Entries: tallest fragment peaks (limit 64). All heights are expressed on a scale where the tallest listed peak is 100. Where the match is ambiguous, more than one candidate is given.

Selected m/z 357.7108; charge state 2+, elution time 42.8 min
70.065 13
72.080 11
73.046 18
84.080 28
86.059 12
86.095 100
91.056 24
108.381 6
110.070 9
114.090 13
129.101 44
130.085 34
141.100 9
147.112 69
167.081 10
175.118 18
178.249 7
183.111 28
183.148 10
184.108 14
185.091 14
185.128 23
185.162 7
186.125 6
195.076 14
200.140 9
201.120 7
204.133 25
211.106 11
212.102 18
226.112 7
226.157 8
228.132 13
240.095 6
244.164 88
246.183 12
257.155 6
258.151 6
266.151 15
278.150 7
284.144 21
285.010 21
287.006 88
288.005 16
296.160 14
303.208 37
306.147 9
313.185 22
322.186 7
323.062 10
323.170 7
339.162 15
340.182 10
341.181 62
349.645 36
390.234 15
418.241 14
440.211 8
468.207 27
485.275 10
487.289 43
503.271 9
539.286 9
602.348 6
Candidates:
- INPSVGK, highly likely
Mods: none
Molecular formula: C31H55N9O10
Matched intensity: 40%
Neutral mass: 713.407 Da
Fragment annotation:
* 147.11 = y1 +K
* 204.13 = y2 +G
* 303.21 = y3 +V
* 390.23 = y4 +S
* 487.29 = y5 +P
* 228.13 = b2 +IN
* 129.10 = y1-H2O
* 130.09 = y1-NH3
* 186.13 = y2-H2O
* 211.11 = b2-NH3
* 200.14 = a2
* 341.18 = internal PSVG
* 70.07 = immonium P
* 72.08 = immonium V
* 84.08 = immonium K-NH3
* 86.10 = immonium L/I

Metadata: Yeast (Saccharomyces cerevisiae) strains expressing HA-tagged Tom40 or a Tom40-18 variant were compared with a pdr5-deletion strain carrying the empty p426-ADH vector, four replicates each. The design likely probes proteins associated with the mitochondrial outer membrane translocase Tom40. Conditions of this sample: organism: Saccharomyces cerevisiae. Proteolytic enzyme: trypsin. Frag. method: HCD.